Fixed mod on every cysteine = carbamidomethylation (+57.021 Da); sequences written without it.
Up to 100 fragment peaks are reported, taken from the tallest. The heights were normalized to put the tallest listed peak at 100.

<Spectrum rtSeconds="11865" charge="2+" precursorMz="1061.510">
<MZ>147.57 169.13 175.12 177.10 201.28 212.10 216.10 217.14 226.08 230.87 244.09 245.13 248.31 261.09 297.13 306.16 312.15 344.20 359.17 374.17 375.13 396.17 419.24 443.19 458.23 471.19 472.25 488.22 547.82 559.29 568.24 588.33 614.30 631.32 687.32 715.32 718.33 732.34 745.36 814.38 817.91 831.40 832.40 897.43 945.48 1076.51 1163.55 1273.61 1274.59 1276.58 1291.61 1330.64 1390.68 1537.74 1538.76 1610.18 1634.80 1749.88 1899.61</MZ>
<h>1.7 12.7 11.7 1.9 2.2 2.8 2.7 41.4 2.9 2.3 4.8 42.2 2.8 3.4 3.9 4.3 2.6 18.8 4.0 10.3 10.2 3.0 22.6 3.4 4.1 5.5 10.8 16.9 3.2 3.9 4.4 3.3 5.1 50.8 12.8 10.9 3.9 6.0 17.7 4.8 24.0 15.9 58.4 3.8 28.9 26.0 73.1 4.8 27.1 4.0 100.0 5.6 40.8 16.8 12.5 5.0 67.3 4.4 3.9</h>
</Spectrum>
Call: IMENPFVQSMLSNPDLMR
Conf.: high, 99%
Chemical formula: C91H148N24O28S3 | Monoisotopic mass: 2121.0057 Da | Matched intensity: 90% | Bond coverage: 15 of 17 | Stretches of unproven order: I1-M2, P14-D15
Interpreted peaks: y11+ (1291.61); y10+ (1163.55); y14+ (1634.80); y7+ (832.40); y5+ (631.32); b2+ (245.13); a2+ (217.14); y12+ (1390.68); y8+ (945.48); y11-NH3+ (1274.59); y9+ (1076.51); y14++ (817.91); y3+ (419.24); internal PFV (344.20); y6+ (745.36); b4+ (488.22); y13+ (1537.74); b7+ (831.40); y12-NH3++ (687.32); y1+ (175.12); b6-NH3+ (715.32); internal PFVQ (472.25); b3+ (374.17); internal MEN (375.13); b6+ (732.34); b4-NH3+ (471.19); y5-NH3+ (614.30); b11-NH3+ (1273.61); internal EN (244.09); b7-NH3+ (814.38); b5-NH3+ (568.24); y2+ (306.16); internal NPF (359.17); internal ME (261.09); internal EN-H2O (226.08); internal NP (212.10); internal QS (216.10)

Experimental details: Source species: Homo sapiens. MS2 fragmentation method: HCD.